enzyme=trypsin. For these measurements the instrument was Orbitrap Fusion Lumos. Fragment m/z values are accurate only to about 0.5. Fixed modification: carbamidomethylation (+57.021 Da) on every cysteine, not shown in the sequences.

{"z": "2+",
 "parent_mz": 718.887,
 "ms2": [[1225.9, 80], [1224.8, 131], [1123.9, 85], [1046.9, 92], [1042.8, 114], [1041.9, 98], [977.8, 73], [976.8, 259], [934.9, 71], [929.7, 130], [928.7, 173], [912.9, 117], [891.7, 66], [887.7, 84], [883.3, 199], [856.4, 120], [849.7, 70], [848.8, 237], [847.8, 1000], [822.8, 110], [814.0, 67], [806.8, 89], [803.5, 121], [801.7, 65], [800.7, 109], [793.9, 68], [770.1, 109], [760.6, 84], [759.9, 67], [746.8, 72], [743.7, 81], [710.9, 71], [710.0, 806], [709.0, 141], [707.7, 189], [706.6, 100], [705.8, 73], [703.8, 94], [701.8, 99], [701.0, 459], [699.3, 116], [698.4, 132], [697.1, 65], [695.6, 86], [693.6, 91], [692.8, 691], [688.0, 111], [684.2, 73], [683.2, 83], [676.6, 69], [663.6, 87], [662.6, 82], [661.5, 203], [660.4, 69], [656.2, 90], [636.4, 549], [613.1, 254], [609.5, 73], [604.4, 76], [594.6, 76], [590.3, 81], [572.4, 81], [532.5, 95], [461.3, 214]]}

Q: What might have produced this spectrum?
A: LVTFESVEASVQK (confidence 99%)

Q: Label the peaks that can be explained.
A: 461.3 y4 or b4, 532.5 y5, 572.4 b5-H2O, 613.1 y11 2+, 661.5 y6, 662.6 y6 M+1, 710.0 prec-H2O 2+, 760.6 y7, 847.8 y8, 848.8 y8 M+1, 887.7 b8-H2O, 976.8 y9 or b9, 1123.9 y10, 1224.8 y11, 1225.9 y11 M+1

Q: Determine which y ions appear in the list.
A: y5, y6, y7, y8, y10 and y11.

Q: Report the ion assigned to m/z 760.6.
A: m/z 760.6 = y7; the last 7 residues (VEASVQK), charge 1+.

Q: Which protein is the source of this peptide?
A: Chorismate mutase (SELMODRAFT_83369, D8R1Y1), residues 199 to 211 (other genes whose proteins hold it: 1).